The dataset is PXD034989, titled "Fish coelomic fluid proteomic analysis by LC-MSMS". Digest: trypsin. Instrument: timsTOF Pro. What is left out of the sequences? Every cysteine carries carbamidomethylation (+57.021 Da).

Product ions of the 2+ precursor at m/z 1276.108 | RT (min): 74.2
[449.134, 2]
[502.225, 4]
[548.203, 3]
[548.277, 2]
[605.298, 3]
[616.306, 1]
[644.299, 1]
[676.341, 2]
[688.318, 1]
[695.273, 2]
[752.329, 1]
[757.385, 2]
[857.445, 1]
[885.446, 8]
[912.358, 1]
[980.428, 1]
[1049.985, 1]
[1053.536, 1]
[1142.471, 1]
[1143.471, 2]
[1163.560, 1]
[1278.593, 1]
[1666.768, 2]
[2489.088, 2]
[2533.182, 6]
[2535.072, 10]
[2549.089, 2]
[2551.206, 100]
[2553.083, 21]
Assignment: INEVGMLQPAGVTVYEYNAPDDR (0.90)
PTMs: none | Formula: C111H171N29O38S | Monoisotopic mass: 2550.2061 Da | Backbone bonds with an ion: 6 of 22 | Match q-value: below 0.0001
Identified fragments: y4 502.225, a6 616.306, b6 644.299, b7 757.385, b8 885.446, b10 1053.536, y9 1142.471, y9 13C 1143.471, y15 1666.768, p 2551.206